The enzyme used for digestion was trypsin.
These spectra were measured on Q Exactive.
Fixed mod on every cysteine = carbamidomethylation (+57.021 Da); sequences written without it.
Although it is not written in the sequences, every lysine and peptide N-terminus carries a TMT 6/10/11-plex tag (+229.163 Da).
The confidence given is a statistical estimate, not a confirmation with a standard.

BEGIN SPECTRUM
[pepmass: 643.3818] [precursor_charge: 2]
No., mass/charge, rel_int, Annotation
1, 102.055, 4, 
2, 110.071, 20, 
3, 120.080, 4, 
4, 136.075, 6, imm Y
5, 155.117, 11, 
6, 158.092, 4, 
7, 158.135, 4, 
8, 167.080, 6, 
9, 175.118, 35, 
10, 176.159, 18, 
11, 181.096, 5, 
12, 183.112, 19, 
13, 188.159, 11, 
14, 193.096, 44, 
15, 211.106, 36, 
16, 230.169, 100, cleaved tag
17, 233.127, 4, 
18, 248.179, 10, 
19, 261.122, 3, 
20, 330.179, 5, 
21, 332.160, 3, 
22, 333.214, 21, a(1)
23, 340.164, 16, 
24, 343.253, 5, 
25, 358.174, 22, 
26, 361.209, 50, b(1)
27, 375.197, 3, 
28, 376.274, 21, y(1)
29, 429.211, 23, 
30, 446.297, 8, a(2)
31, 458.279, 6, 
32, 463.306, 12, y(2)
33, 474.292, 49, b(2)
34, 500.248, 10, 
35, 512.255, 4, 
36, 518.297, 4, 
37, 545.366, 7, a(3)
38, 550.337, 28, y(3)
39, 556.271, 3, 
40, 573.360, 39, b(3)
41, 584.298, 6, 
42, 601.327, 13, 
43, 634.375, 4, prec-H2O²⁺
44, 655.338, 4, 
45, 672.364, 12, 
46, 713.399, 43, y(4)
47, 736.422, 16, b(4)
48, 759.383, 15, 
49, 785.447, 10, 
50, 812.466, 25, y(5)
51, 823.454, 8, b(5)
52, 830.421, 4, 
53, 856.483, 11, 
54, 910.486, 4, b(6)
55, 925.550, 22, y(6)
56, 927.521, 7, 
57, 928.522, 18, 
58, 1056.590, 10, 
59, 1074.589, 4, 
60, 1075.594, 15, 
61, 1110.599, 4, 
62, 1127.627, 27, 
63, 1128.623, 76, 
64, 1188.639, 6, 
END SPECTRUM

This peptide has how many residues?
7 residues long.

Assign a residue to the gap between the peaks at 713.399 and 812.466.
The peaks are 99.067 apart, matching valine (V) with residue mass 99.068.

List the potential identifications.
MLVYSSK
Estimated probability: 99%

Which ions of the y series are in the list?
y1, y2, y3, y4, y5 and y6.